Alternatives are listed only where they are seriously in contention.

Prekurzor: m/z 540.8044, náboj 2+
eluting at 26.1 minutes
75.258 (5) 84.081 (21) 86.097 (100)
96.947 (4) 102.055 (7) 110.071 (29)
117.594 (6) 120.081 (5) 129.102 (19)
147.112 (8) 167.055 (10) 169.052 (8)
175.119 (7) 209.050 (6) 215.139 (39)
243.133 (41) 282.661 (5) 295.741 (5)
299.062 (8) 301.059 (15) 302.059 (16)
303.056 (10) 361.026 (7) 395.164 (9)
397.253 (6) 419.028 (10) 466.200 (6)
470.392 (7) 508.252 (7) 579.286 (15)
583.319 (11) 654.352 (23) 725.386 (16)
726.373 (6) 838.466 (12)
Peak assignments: y(1) 147.112; y(3) 397.253; y(5) 583.319; y(6) 654.352; y(7) 725.386; y(8) 838.466; b(2) 243.133; y(1)-H2O 129.102; a(2) 215.139; internal-AGEH 395.164; imm(K-NH3) 84.081; imm(L/I) 86.097; imm(E) 102.055; imm(H) 110.071
Candidates:
* IELAAGEHIK - 0.99
Mods: none
Formula: C48H81N13O15
Calculated mass: 1079.5975 Da
From protein: TIGR00266 family protein (NITMOv2_4561, A0A0K2GJ25)
Protein positions: 16-25
Species: Nitrospira moscoviensis
Neutral mass: 1079.594 Da
Order not fixed by the main ion series: I1-E2, G6-E7, H8-I9

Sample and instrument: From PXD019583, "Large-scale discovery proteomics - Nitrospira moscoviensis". Sampled organism(s): Nitrospira moscoviensis. Experimental condition: run type: fraction series; strain: M-1; genome: NZ_CP011801.1; material: cells; medium: NOB mineral salts medium with nitrite; setting: membrane bioreactor, steady state; extract: soluble protein fraction, high pH reversed-phase fractionated; fraction: high pH fraction 8. The protease here was trypsin. Analysis was carried out on Q Exactive.